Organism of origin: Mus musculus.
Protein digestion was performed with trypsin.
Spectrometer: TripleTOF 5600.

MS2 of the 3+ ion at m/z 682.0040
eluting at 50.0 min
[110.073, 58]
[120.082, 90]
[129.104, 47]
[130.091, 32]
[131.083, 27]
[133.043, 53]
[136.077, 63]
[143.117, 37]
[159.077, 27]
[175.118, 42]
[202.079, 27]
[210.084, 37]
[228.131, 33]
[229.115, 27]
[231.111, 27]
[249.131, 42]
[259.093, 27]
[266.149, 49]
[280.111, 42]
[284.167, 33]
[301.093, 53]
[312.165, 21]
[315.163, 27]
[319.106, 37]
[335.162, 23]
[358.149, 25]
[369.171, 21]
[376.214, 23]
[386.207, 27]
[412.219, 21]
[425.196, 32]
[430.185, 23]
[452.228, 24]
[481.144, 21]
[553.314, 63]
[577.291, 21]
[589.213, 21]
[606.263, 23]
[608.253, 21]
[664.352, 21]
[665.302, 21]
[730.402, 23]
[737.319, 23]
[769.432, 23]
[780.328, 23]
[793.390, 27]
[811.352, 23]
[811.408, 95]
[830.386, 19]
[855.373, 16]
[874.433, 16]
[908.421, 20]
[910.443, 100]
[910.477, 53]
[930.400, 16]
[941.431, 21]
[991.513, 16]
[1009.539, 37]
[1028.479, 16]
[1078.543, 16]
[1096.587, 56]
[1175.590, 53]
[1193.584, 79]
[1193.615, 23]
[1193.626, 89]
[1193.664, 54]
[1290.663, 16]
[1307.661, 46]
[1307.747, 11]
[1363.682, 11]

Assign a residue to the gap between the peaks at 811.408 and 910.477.
Gap of 99.069 observed, consistent with residue mass 99.068 for valine (V).

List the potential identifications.
ASC[+57.0215]FTGLNPSVVEEYSKR (confident, 99%)

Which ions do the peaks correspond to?
- y1, 175.118
- y4, 553.314
- y6, 811.408
- y7, 910.477
- y8, 1009.539
- y10, 1193.615
- y11, 1307.661
- b2, 159.077
- b3, 319.106
- b7, 737.319
- y5-H2O, 664.352
- y6-H2O, 793.390
- y8-H2O, 991.513
- y9-H2O, 1078.543
- y10-H2O, 1175.590
- b3-H2O, 301.093
- b9-H2O, 930.400
- a2, 131.083
- internal-TGLN, 386.207
- internal-LNPS, 412.219
- imm F, 120.082
- imm C(cam), 133.043
- imm Y, 136.077